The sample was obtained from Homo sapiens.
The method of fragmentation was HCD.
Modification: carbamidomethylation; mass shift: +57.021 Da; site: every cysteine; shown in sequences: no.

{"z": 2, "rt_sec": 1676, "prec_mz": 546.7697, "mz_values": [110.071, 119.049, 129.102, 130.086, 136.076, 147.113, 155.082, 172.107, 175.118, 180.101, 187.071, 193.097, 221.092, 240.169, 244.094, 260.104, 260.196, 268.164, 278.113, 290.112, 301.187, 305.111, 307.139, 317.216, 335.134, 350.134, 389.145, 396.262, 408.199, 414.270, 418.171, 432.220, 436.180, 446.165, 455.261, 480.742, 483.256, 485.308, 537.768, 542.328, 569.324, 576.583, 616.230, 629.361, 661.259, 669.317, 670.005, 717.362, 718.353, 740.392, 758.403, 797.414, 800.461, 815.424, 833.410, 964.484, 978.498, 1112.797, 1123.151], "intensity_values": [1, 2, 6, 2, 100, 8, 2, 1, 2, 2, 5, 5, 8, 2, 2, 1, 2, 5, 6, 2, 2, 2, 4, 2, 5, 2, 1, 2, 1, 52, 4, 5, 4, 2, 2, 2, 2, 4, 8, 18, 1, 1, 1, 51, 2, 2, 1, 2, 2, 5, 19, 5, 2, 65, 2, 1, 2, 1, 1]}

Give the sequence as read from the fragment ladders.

Neutral mass 1091.525 Da (precursor m/z 546.7697, 2+).

y ladder from the C-terminus, baseline water + proton = 19.018:
y1 147.113: +128.095 = K
y2 260.196: +113.083 = L/I
y3 317.216: +57.020 = G
y4 414.270: +97.054 = P
y5 485.308: +71.038 = A
y6 542.328: +57.020 = G
y7 629.361: +87.033 = S
y8 758.403: +129.042 = E
y9 815.424: +57.021 = G
Remaining mass between the last y ion and MH+: 277.11 = a gap that fits N + Y (order open)

The b-ion series, read from the N-terminus, with a start of 1.007 (one proton):
b 278.113: +277.106 = a gap that fits N + Y (order open)
b 335.134: +57.021 = G

Together the steps give (277.106 Da)GESGAPGLK, with each open stretch written as its mass. Each L may be isoleucine.

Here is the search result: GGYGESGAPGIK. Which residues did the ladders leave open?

277.106 Da is GGY, whose residues add up to 277.106.
Its calculated mass is 1091.525 Da, and the precursor gives 1091.525.

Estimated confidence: high
Peaks accounted for: 136.076 -> Imm-Y; 815.424 -> y9; 414.270 -> y4; 629.361 -> y7; 758.403 -> y8; 542.328 -> y6; 537.768 -> parent-H2O++; 221.092 -> internal GY; 147.113 -> y1; 129.102 -> y1-H2O; 278.113 -> b3; 187.071 -> internal GE; 797.414 -> y9-H2O; 193.097 -> internal GY-CO; 740.392 -> y8-H2O; 268.164 -> internal PGI; 335.134 -> b4; 485.308 -> y5; 307.139 -> a4; 260.196 -> y2; 350.134 -> internal YGE; 446.165 -> b5-H2O; 317.216 -> y3; 155.082 -> internal PG; 130.086 -> y1-NH3; 661.259 -> b8-H2O; 480.742 -> y10-H2O++; 396.262 -> y4-H2O; 260.104 -> b3-H2O